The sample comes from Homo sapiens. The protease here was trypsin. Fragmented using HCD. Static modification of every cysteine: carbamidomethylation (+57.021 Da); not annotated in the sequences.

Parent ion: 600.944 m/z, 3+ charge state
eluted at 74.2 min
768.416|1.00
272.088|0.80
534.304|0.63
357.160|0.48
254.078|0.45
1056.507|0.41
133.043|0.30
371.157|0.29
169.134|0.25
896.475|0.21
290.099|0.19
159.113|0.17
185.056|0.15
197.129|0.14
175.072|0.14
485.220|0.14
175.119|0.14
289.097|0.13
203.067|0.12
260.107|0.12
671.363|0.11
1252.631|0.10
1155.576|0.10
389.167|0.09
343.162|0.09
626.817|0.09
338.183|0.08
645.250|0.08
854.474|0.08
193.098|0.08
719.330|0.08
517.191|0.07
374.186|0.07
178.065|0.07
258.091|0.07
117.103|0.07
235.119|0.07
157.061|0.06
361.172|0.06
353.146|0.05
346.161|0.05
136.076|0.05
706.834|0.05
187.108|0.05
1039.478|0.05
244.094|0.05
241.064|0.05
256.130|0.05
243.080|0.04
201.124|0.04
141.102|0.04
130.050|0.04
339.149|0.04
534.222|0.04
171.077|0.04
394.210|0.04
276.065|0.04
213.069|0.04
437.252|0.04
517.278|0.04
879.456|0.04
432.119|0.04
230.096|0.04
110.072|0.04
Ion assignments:
mz,ion
110.072,imm. H
133.043,imm. C(cam)
136.076,imm. Y
159.113,internal SV-CO
169.134,internal PV-CO
175.072,a2
175.119,y1
185.056,b2-H2O
187.108,internal SV
197.129,internal PV
203.067,b2
230.096,internal CP-CO
235.119,internal PH
258.091,internal CP
260.107,internal VC
272.088,b3-H2O
289.097,internal CQ
290.099,b3
338.183,y2
357.160,internal VCP
361.172,a4
371.157,b4-H2O
389.167,b4
437.252,y3
485.220,internal PVCQ
517.191,internal CPVC
517.278,y4-NH3
534.304,y4
626.817,y10 2+
671.363,y5
706.834,y11 2+
719.330,internal PVCQPH
768.416,y6
879.456,y7-NH3
896.475,y7
1039.478,y8-NH3
1056.507,y8
1155.576,y9
1252.631,y10
Candidate sequences:
1) DSSVCPVCQPHPVYR | secure
Chemical formula: C76H117N23O24S2; Monoisotopic mass: 1799.8083 Da; Intensity explained: 80%; Source protein: DNA topoisomerase 3-alpha (TOP3A, Q13472); Organism: Homo sapiens; Precursor neutral mass: 1799.810 Da; Order not shown by the fragments: D1-S2